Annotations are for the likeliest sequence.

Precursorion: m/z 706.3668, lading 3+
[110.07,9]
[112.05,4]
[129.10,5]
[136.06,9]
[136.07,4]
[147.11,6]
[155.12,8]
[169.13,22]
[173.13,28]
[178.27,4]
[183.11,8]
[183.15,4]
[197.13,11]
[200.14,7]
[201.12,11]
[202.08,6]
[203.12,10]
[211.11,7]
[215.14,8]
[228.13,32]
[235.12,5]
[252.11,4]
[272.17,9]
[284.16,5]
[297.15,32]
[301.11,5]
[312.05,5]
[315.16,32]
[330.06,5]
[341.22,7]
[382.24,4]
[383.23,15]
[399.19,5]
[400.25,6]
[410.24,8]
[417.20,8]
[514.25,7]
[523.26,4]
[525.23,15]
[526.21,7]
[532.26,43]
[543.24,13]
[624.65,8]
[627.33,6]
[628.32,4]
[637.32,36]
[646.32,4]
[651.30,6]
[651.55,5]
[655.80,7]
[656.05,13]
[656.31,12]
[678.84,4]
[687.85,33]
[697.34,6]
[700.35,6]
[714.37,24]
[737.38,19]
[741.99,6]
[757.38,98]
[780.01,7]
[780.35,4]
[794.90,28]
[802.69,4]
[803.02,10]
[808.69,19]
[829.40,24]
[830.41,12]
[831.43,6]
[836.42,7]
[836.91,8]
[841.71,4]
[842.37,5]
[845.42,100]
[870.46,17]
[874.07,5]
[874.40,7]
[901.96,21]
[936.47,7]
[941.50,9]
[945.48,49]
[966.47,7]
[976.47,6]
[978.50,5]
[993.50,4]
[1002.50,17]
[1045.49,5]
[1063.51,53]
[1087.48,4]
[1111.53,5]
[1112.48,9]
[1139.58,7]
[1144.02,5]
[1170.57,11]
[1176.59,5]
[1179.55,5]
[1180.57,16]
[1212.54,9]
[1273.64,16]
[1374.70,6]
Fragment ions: immonium H = 110.07, y1-H2O = 129.10, y1 = 147.11, int SI-CO = 173.13, int SI-H2O = 183.11, int IT-H2O = 197.13, a2 = 200.14, int SI = 201.12, int NS = 202.08, b2-NH3 = 211.11, int IT = 215.14, b2 = 228.13, int PH = 235.12, b3-H2O = 297.15, b3 = 315.16, y3 = 341.22, b4-H2O = 410.24, int SITD = 417.20, y9 2+ = 532.26, y11 2+ = 637.32, y12-H2O 2+ = 678.84, y12 2+ = 687.85, y6-NH3 = 697.34, y6 = 714.37, y13 2+ = 737.38, y14 2+ = 794.90, y7 = 829.40, y15-H2O 2+ = 836.42, y15-NH3 2+ = 836.91, y15 2+ = 845.42, y16 2+ = 901.96, y17-H2O 2+ = 936.47, b9 = 941.50, y17 2+ = 945.48, y18-H2O 2+ = 993.50, y18 2+ = 1002.50, y9 = 1063.51, y10 = 1176.59, y11 = 1273.64, y12 = 1374.70
Shortlist:
* INSITDVTPIPHN(+0.98)GC(+57.02)RPPK: 99%
Formula: C91H149N27O29S; Calculated mass: 2116.0735 Da; Intensity explained: 58%; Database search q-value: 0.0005

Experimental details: enzyme=trypsin. Precursors were fragmented using HCD; instrument: LTQ Orbitrap.